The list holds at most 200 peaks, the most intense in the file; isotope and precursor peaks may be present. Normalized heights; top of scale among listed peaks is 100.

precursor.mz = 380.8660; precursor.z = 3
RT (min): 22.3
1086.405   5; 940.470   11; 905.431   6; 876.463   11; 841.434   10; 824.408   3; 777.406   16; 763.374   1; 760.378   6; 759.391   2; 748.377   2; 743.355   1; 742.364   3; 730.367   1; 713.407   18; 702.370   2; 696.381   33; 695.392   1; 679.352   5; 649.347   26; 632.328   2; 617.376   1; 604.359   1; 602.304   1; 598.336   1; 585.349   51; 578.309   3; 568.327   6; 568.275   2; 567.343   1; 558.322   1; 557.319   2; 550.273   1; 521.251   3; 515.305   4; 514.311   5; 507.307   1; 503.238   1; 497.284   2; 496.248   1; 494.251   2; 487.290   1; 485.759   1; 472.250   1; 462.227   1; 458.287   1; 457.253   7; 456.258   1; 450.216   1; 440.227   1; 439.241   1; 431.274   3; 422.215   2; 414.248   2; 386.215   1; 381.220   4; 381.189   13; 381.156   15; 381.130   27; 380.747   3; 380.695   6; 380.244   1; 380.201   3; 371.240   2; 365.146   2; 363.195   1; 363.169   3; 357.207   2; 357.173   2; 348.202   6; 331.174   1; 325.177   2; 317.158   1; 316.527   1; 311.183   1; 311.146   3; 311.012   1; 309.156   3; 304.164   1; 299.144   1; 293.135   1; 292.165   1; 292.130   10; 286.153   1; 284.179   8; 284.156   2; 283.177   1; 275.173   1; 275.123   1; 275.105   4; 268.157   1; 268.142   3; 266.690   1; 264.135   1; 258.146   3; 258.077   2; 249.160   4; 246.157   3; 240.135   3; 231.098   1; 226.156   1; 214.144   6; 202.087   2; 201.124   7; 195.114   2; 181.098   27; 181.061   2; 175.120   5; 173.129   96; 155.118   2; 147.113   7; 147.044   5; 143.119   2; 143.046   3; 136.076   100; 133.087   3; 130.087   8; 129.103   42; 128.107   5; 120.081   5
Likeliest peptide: SLYQAM[Oxidation]RQK
P(correct): 0.99
Mods: oxidation on M6 | Precursor error: +0.4 ppm | Cleavages seen: 7 of 8 | Source protein: Epiplakin (EPPK1, P58107) | Protein positions: 945-953 | Protein's organism: Homo sapiens
Peak identities: 129.103 = y1-H2O, 130.087 = y1-NH3, 136.076 = immonium Y, 147.113 = y1, 173.129 = a2, 201.124 = b2, 258.146 = y2-NH3, 264.135 = YQ-CO internal, 275.173 = y2, 292.130 = YQ internal, 293.135 = YQ internal+i, 325.177 = y5^2, 363.169 = YQA internal, 414.248 = y3-NH3, 431.274 = y3, 462.227 = y7-NH3^2, 503.238 = QAM[Oxidation]R internal, 514.311 = y4-CH4SO, 578.309 = y4, 585.349 = y5-CH4SO, 649.347 = y5, 713.407 = y6-CH4SO, 760.378 = y6-NH3, 777.406 = y6, 940.470 = y7

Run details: The sample originates from Homo sapiens. Keep in mind that nobody digested this sample with a protease before measuring it. Spectra were acquired on orbitrap.